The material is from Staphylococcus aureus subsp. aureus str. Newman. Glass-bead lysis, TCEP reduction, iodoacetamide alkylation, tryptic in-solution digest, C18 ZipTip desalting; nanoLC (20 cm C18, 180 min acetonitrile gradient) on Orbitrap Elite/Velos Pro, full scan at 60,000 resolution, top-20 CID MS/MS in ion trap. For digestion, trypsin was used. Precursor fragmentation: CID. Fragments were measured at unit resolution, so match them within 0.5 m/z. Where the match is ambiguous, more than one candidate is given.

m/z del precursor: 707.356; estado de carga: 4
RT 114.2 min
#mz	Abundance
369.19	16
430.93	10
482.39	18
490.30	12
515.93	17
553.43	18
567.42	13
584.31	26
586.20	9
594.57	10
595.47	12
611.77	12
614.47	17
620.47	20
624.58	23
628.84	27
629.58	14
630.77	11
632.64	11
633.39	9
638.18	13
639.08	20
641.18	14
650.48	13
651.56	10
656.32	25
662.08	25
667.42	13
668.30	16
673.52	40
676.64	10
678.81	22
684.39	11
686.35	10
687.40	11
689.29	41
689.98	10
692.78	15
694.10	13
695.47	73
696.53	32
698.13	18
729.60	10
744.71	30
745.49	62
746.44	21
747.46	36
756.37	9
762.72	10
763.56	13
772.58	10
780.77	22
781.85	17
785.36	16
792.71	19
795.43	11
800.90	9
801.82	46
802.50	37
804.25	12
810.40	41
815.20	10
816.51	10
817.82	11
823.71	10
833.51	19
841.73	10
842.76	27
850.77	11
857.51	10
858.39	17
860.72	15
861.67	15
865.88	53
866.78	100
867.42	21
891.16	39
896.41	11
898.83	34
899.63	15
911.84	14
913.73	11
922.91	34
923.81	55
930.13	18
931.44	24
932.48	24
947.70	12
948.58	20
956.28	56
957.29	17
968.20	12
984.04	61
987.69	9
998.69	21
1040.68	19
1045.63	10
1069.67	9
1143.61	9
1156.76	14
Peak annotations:
584.31: y5
747.46: y6
823.71: y16++
866.78: y17++
898.83: b17++
931.44: y8
948.58: b18++
984.04: b19++
1040.68: b20++
1143.61: y10
Putative peptide: DK[Label:13C(6)15N(2)]EGHIYQDSSIGTGSIVAIYNAVDR[Label:13C(6)15N(4)]
Certainty: fairly high, 90%
Elemental formula: C109[13C]12H190N28[15N]6O43
Explained intensity: 16%
Backbone bonds with an ion: 8 of 25
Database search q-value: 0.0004
From protein: 2-isopropylmalate synthase (leuA, A6QIQ3)
Residues: 413-438
Residues the ladder does not order: D1-D9, S11-S16, N22-R26